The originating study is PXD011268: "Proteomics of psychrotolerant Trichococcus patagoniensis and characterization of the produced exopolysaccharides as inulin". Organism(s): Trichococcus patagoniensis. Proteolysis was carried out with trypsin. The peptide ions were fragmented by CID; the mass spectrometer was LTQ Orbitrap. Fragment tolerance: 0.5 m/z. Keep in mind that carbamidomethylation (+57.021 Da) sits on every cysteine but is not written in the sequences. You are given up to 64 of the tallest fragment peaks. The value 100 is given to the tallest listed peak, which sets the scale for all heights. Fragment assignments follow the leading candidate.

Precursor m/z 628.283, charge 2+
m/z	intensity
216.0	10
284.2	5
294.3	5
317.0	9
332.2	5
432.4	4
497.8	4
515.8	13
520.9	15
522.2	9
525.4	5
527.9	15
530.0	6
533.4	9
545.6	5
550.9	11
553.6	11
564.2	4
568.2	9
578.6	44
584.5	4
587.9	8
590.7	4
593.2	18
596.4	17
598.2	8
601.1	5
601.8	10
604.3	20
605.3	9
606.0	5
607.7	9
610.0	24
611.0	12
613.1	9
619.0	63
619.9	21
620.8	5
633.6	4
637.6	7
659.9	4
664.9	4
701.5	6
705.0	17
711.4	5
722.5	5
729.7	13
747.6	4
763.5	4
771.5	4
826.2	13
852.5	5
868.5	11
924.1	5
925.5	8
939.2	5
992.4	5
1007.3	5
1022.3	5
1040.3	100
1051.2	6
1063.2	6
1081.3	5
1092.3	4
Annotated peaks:
ion	m/z
b2	216.0
y3	317.0
y10(2+)	520.9
b5	550.9
y6	604.3
y6 iso1	605.3
precursor-H2O(2+)	619.0
b7-H2O or y7	705.0
y8	868.5
y9	925.5
b9	939.2
y10-H2O	1022.3
y10	1040.3
b11-H2O	1063.2
b11	1081.3
Top candidate: SQN[Deamidated]GYTATDAAR
Match probability: 0.99
PTMs: deamidation on N3
Chemical formula: C50H78N16O22
Cleavages seen: 7 of 11
Organism: Trichococcus patagoniensis
Neutral mass: 1254.551 Da